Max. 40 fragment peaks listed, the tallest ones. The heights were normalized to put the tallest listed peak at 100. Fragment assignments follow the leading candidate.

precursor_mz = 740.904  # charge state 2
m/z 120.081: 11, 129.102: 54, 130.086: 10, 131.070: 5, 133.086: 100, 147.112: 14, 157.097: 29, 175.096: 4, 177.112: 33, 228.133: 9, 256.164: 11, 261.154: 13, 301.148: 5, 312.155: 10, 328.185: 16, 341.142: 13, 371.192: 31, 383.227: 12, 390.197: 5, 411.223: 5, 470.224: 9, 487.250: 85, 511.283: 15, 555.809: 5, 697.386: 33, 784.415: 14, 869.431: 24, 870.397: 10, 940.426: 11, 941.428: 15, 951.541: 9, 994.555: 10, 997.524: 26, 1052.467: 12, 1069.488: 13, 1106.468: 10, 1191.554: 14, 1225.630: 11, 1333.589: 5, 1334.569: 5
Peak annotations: 147.112 (y1 +K) | 390.197 (y3 +NE) | 487.250 (y4 +P) | 697.386 (y6 +PI) | 869.431 (y8 +GD) | 997.524 (y9 +K) | 555.809 (y10^2 +I) | 1225.630 (y11 +D) | 157.097 (b1 +[Carbamyl]-L) | 256.164 (b2 +V) | 371.192 (b3 +D) | 784.415 (b7) | 994.555 (b9 +PI) | 130.086 (y1-17) | 470.224 (y4-17) | 129.102 (a1) | 301.148 (internal KGD) | 328.185 (internal VDI) | 341.142 (internal PNE)
Candidates:
- [Carbamyl]-LVDIKGDPIPNEK, probability 0.85
Monoisotopic mass: 1479.7933 Da
Share of listed intensity explained: 56%
Cleavages seen: 9 of 12
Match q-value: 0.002
Observed mass: 1479.793 Da
Order not fixed by the main ion series: G6-D7, P8-I9, N11-E12

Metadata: Digested with trypsin. Spectra from Q Exactive Plus.